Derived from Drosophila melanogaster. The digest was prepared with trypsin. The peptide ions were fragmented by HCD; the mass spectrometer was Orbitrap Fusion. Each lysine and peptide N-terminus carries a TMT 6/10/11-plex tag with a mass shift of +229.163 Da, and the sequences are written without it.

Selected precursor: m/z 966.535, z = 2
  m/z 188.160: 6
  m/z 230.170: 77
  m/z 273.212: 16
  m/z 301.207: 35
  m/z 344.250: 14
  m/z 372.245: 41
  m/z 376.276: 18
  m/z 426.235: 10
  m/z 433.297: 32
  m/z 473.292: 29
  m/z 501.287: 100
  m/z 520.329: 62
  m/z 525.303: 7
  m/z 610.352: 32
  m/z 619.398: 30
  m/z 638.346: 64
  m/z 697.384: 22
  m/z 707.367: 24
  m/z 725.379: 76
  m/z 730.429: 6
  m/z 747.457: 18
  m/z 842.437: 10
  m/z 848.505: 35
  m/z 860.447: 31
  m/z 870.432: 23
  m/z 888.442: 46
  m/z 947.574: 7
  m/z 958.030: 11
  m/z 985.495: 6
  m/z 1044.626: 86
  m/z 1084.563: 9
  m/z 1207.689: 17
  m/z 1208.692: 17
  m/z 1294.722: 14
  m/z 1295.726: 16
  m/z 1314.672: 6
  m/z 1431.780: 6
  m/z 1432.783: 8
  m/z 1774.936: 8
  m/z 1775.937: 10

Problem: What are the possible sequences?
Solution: AAEHSYPVTQVSGK (confidence 0.99)

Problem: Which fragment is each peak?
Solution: 230.170: whole tag, 273.212: a1, 301.207: b1, 344.250: a2, 372.245: b2, 376.276: y1, 426.235: int. PVTQ, 433.297: y2, 473.292: a3, 501.287: b3, 520.329: y3, 525.303: int. PVTQV, 610.352: a4, 619.398: y4, 638.346: b4, 697.384: a5, 707.367: b5-H2O, 725.379: b5, 730.429: y5-NH3, 747.457: y5, 848.505: y6, 860.447: a6, 870.432: b6-H2O, 888.442: b6, 947.574: y7, 958.030: precursor-NH3^2+, 985.495: b7, 1044.626: y8, 1084.563: b8, 1207.689: y9, 1208.692: y9 isotope, 1294.722: y10, 1295.726: y10 isotope, 1431.780: y11, 1432.783: y11 isotope

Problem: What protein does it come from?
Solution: LD36566p (CG1532, Q7K0S8), residues 107 to 120; it is shared, with other genes numbering 1.

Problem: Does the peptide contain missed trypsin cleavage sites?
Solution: None.